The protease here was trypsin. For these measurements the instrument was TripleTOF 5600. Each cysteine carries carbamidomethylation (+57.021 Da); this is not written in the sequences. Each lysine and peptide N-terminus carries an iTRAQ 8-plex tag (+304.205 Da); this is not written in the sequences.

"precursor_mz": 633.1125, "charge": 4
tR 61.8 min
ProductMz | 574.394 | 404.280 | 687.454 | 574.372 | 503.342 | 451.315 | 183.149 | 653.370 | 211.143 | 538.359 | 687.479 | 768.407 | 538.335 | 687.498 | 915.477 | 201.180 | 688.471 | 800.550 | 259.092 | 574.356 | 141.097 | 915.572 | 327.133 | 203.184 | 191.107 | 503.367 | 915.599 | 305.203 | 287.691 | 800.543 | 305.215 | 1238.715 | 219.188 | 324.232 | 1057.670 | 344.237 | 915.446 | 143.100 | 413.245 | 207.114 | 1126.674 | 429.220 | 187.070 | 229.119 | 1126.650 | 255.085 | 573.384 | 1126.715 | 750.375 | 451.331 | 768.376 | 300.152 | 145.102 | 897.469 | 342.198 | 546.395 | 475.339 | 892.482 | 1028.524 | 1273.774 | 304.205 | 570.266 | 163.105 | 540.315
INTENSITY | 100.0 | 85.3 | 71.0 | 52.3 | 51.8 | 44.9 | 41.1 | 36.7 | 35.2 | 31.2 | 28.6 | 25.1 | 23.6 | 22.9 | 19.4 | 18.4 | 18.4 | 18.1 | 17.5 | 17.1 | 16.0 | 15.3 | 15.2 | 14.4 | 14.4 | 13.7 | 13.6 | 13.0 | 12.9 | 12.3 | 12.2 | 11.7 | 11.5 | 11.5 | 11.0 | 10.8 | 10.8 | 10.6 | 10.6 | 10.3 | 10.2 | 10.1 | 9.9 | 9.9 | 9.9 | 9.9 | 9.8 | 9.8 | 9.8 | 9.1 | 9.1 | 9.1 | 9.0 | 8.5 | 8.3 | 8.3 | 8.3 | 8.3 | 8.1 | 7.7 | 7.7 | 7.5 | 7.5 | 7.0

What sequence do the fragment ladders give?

With m/z 633.1125 and charge 4+, the precursor has a neutral mass of 2528.421 Da.

y series, read from the C-terminus, beginning at water plus a proton (19.018):
y1 451.315: +432.297 = K(+304.21)
y2 538.359: +87.044 = S
y3 653.370: +115.011 = possibly D
y4 768.407: +115.037 = D
y5 915.477: +147.070 = F
y(n) 1238.715: +323.238 = a stretch that the mass alone does not identify
MH+ - last y ion: 1290.71 = a stretch that the mass alone does not identify

b ladder, read from the N-terminal end, beginning with a proton (1.007):
b1 404.280: +403.273 = V with the terminal +304.21
b2 503.342: +99.062 = V
b3 574.394: +71.052 = A
b4 687.479: +113.085 = L/I
b5 800.550: +113.071 = L/I
b6 915.572: +115.022 = D

Across the two ladders, b 915.572 to the complement of y 1238.715: 376.15 = a stretch that the mass alone does not identify

So far the sequence reads VVALLD[gap 376.15][gap 323.238]FD[gap 115.011]SK, with masses in place of the unread parts. Each L may be isoleucine.

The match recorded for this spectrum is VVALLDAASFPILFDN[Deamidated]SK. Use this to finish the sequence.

Gap 376.15 -> AASF (376.175)
Gap 323.238 -> PIL (323.221)
Gap 115.011 -> N[Deamidated] (115.027)
Calculated mass 2528.435 Da; observed 2528.421 Da.

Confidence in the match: secure
Peak identities: {"183.15": "internal PI-CO", "211.14": "internal PI", "229.12": "internal LD", "305.22": "intact tag", "324.23": "internal PIL", "404.28": "b1+", "451.32": "y1+", "503.34": "b2+", "538.36": "y2+", "546.40": "a3+", "574.39": "b3+", "653.37": "y3+", "687.48": "b4+", "768.41": "y4+", "800.55": "b5+", "897.47": "y5-H2O+", "915.48": "y5+", "915.57": "b6+", "1057.67": "b8+", "1126.67": "b9-H2O+", "1238.72": "y8+"}